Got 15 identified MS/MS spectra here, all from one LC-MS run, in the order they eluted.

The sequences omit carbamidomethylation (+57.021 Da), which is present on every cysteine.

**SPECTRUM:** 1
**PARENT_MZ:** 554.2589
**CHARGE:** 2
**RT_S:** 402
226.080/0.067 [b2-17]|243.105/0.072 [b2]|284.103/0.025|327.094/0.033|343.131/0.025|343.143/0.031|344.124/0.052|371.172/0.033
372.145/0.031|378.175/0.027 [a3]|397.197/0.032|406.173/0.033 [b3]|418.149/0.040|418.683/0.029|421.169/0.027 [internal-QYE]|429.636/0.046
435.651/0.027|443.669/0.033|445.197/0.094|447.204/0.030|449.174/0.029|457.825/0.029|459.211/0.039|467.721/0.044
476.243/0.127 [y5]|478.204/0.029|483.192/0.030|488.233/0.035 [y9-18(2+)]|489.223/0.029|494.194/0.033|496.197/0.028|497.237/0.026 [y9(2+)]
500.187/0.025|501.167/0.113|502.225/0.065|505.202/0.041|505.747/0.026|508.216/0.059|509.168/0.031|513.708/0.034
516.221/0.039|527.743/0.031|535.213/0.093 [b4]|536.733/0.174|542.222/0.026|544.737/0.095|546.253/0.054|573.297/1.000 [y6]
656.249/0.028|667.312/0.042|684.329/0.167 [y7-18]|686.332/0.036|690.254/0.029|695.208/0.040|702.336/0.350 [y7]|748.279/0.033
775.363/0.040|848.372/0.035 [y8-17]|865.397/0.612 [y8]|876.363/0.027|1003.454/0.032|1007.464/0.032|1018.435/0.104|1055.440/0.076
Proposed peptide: NQYEPGTNGK
Match probability: 0.99

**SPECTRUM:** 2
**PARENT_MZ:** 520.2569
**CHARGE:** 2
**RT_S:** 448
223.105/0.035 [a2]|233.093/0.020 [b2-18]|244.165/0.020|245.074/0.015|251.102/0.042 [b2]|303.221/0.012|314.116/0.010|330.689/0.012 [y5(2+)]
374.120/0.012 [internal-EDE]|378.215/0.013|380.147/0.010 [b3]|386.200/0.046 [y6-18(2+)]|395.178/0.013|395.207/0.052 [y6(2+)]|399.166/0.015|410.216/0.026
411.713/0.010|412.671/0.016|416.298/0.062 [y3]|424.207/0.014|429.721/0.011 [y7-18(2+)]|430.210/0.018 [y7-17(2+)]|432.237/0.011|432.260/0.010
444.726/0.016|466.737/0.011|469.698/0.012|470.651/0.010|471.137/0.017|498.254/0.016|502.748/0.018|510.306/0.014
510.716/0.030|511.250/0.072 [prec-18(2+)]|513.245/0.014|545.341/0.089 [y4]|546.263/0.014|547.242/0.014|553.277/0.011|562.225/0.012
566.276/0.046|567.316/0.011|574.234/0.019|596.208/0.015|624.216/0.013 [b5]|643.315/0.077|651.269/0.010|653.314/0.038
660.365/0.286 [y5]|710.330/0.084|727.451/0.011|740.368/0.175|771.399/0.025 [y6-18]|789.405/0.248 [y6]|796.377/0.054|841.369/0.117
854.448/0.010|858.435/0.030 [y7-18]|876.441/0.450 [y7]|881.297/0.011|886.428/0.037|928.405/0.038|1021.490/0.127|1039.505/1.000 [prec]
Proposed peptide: YSEDELKR
Match probability: 0.99

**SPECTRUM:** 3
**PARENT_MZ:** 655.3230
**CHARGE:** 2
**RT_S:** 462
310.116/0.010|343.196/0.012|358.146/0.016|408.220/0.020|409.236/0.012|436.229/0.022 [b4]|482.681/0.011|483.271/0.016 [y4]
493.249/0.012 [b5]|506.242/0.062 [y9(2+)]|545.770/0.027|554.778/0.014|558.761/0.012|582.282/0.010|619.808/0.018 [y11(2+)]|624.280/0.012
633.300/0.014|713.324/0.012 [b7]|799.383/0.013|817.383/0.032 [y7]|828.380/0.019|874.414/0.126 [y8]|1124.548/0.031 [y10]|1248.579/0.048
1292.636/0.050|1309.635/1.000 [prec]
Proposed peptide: ANLHGYGNPNPR
Match probability: 0.99

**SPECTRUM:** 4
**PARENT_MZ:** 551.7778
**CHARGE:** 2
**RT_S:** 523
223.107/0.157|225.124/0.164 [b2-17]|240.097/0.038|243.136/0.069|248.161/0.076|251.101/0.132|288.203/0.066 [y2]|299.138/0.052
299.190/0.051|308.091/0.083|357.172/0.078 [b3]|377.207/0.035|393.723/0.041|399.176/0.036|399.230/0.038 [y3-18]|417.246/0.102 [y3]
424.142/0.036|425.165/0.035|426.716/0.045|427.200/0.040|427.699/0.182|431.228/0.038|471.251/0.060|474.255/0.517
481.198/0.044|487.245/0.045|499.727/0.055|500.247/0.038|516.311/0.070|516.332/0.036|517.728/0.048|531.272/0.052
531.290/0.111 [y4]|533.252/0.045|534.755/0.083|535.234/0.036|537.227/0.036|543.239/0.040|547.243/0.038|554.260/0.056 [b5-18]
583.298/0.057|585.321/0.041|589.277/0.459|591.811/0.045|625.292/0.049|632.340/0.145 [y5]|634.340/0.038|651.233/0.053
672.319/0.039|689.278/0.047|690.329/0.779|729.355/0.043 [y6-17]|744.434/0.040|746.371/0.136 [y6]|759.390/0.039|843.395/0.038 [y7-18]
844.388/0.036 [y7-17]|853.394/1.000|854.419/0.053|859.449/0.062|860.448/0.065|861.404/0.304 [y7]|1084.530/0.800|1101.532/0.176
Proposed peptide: QLDNTNEIR
Match probability: 0.99

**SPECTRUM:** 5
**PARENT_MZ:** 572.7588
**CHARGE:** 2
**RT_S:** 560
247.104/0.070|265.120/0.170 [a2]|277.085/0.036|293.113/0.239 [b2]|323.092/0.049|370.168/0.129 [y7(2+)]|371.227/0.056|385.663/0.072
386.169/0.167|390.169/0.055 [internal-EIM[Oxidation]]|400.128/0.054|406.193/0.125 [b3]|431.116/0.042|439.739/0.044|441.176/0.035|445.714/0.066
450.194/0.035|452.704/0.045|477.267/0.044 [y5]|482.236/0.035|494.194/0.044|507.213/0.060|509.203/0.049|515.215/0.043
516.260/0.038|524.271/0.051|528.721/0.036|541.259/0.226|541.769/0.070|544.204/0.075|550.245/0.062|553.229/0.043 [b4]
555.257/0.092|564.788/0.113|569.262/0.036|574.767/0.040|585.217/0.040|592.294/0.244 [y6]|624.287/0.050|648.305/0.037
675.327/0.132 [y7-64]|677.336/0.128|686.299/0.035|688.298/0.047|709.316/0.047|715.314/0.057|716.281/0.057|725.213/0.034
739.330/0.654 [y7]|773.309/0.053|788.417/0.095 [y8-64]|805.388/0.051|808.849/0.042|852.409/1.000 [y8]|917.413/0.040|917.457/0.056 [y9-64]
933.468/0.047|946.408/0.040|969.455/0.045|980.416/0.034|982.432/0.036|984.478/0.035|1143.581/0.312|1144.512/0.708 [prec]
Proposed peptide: YEIM[Oxidation]DGSSVK
Match probability: 0.90

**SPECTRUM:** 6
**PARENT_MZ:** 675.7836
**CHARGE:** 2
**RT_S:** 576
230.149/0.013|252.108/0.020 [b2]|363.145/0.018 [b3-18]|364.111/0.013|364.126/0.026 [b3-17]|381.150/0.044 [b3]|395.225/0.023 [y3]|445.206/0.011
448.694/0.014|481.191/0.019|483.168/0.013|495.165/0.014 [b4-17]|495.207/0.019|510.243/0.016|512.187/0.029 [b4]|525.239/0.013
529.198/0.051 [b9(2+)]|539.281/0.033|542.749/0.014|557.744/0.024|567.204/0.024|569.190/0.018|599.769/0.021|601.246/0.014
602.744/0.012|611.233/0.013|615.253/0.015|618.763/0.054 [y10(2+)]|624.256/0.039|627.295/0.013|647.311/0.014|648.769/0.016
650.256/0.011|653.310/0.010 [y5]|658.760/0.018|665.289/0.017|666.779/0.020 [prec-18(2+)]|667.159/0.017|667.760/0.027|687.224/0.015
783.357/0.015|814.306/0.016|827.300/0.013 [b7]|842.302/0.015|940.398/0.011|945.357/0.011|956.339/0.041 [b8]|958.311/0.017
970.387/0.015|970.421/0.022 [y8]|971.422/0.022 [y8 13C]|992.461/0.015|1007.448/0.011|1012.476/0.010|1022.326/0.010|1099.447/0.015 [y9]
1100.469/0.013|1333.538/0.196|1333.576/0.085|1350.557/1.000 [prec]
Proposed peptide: NHEMGEEETKF
Match probability: 0.99

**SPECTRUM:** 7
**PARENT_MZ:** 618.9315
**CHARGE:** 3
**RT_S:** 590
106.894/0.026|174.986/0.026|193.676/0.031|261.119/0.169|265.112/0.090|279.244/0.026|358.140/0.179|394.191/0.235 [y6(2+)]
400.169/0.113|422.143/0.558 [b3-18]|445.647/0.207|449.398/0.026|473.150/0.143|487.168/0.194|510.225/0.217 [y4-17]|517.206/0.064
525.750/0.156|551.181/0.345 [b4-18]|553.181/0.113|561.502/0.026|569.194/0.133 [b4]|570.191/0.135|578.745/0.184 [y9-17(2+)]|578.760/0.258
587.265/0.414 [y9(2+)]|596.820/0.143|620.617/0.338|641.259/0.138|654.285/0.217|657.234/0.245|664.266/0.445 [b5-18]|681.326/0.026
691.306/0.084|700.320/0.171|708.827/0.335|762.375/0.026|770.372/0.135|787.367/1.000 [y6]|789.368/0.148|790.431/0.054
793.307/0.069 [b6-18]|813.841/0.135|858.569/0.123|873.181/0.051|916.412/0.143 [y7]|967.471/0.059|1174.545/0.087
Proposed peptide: EYM[Oxidation]EIEQEPYNEHK
Match probability: 0.90

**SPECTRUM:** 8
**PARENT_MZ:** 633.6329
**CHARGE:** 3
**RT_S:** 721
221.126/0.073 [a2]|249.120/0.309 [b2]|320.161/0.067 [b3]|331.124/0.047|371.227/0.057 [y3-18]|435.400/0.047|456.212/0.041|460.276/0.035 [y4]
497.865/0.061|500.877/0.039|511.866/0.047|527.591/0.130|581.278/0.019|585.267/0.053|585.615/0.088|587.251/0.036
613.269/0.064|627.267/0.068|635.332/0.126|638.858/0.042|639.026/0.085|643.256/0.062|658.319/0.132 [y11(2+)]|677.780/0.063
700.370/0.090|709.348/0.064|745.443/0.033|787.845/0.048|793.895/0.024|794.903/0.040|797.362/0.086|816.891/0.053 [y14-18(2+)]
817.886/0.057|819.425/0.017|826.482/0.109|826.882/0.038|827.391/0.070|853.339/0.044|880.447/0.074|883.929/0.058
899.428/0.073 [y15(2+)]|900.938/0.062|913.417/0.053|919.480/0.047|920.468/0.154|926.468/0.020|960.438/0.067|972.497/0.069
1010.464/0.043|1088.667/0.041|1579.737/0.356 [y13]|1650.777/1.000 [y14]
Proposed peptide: TFAYTNHTVM[Oxidation]QEALEK
Match probability: 0.90

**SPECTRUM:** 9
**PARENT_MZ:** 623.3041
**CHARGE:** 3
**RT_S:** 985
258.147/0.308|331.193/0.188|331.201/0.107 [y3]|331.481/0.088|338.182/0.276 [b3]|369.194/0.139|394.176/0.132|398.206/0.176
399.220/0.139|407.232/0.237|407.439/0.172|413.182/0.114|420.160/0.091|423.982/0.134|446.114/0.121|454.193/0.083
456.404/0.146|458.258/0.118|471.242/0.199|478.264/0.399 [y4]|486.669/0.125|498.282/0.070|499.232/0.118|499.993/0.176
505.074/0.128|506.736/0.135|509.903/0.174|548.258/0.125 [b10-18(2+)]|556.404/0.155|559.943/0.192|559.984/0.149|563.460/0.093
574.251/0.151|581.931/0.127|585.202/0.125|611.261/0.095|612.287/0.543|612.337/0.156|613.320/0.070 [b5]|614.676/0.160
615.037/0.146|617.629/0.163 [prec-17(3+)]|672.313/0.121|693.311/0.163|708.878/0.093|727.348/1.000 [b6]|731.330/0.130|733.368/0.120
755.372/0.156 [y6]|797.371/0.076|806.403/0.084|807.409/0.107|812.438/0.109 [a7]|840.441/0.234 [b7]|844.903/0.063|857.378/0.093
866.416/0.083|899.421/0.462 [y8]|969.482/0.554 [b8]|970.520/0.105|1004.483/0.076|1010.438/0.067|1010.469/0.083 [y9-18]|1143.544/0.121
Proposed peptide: SLHFQNIESGNYFPSK
Match probability: 0.99

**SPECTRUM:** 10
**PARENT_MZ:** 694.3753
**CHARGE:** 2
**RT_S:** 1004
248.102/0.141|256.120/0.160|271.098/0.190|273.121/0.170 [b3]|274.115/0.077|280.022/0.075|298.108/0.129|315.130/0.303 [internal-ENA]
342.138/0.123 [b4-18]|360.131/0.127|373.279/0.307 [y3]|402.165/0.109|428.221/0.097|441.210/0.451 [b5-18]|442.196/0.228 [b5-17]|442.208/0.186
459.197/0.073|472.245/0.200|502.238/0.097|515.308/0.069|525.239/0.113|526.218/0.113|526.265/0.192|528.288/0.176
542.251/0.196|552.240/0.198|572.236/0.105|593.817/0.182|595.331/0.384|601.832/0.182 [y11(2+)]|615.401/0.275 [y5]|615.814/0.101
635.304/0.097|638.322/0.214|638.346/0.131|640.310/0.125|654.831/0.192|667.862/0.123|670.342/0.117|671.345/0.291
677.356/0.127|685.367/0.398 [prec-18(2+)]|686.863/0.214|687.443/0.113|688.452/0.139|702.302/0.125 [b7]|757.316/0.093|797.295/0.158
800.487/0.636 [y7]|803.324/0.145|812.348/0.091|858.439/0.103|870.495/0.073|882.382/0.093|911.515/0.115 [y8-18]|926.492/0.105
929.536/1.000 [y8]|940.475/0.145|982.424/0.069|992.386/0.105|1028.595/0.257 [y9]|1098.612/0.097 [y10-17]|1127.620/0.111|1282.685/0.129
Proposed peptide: ANSSVENAELLLK
Match probability: 0.99

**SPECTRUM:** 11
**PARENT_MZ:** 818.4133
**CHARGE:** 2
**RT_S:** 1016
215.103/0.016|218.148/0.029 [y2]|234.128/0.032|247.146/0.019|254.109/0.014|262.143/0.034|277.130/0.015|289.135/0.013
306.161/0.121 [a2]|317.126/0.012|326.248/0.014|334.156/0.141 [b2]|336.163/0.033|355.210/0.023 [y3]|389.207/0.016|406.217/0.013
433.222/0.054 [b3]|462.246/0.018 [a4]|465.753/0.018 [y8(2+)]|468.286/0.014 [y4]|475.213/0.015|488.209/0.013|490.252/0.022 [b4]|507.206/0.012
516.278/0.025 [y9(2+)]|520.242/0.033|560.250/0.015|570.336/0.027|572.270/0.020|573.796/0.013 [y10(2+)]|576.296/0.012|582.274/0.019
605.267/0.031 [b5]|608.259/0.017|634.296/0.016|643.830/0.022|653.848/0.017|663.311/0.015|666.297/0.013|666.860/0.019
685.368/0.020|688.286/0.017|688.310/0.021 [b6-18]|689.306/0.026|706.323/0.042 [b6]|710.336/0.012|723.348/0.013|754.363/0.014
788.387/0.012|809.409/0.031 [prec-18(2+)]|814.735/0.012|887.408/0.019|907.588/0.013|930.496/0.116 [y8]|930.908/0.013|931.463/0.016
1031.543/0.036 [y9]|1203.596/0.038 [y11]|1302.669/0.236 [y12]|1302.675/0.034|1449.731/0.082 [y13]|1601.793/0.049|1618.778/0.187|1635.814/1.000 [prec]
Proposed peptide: WFVGDTPTYTIHAK
Match probability: 0.99

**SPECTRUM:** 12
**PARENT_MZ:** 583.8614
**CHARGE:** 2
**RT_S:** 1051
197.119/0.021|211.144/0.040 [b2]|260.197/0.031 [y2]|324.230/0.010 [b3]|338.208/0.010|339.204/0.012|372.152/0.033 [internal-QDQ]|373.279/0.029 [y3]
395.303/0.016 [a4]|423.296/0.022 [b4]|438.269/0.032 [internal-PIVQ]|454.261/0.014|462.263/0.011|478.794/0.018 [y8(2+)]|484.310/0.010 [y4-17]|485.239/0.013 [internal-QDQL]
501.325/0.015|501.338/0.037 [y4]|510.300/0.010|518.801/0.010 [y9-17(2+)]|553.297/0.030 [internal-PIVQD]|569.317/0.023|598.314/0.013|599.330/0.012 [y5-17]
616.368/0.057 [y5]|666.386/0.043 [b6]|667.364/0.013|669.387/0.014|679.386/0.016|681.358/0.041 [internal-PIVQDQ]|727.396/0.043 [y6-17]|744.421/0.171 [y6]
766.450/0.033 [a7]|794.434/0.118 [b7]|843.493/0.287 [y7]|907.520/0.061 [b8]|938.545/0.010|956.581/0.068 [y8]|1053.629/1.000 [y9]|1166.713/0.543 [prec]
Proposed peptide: IPIVQDQLIK
Match probability: 0.99

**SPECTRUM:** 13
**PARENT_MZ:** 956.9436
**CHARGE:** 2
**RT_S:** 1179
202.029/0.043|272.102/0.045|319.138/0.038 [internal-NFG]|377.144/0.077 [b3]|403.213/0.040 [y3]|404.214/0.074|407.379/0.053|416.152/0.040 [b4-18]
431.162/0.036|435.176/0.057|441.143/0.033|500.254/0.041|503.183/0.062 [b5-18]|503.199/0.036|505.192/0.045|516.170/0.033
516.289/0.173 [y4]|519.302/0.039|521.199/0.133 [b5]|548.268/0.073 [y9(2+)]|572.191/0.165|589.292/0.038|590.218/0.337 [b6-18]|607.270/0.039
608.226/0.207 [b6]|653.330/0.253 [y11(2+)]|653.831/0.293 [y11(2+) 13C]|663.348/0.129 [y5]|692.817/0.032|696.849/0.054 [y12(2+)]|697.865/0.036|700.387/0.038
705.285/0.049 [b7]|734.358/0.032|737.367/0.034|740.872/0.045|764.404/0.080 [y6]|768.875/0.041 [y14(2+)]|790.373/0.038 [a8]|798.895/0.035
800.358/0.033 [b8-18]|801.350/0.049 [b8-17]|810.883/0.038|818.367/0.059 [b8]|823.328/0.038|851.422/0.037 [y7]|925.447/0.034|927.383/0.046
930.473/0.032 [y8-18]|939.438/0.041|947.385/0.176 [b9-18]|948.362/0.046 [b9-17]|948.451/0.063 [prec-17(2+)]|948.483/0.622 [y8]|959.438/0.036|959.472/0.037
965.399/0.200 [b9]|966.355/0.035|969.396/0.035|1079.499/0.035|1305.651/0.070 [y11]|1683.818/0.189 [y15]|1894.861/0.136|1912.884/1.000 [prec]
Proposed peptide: DNFGSSPLM[Oxidation]PSTFLNNR
Match probability: 0.99

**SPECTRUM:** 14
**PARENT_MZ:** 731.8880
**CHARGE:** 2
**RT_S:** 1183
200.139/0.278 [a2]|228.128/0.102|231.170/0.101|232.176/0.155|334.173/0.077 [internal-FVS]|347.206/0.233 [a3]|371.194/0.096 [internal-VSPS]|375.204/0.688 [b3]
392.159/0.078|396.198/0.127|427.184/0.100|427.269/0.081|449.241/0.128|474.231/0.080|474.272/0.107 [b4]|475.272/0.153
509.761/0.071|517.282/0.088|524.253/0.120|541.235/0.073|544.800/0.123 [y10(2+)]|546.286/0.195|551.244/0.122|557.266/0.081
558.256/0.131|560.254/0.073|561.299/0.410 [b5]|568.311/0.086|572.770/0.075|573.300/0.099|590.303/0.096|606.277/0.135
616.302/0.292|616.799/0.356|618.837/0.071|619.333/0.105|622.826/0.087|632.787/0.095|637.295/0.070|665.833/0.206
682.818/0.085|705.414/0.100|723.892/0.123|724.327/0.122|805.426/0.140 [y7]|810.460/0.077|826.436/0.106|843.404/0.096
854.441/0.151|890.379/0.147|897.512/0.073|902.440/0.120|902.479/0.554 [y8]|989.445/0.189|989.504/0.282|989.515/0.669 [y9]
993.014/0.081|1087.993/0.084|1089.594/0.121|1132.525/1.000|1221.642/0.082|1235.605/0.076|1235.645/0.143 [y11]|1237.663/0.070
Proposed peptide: NIFVSPSLTEIDK
Match probability: 0.90

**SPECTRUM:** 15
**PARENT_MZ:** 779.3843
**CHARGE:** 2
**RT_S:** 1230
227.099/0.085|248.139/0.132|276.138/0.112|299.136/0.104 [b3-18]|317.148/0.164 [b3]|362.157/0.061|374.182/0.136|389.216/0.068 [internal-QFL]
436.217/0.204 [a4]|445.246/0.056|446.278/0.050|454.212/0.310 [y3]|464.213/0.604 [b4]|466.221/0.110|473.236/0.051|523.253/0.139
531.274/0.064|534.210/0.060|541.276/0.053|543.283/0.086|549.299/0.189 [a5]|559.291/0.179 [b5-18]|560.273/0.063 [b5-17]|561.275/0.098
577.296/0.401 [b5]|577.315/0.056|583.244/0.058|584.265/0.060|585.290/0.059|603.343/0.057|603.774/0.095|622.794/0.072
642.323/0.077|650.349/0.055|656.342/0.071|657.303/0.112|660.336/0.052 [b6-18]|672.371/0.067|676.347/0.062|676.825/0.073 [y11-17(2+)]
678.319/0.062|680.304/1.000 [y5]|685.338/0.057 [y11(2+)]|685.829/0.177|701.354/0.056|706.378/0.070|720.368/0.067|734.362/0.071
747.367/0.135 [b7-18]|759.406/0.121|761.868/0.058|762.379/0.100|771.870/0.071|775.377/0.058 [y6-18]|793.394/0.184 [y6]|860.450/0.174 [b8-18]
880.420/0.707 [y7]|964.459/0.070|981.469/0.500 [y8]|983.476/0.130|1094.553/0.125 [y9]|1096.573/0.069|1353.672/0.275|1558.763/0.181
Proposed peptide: STQFLTSLPEFCK
Match probability: 0.99

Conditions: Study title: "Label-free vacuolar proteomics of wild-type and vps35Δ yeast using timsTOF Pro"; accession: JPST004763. Source species: Saccharomyces cerevisiae. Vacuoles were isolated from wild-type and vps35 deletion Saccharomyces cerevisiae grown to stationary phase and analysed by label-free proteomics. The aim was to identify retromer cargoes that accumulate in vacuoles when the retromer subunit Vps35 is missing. Recorded for this sample: strain: BY4741; material: isolated vacuoles; genotype: wild type; time: stationary phase. The protein sample was treated with trypsin for digestion. MS instrument: timsTOF Pro.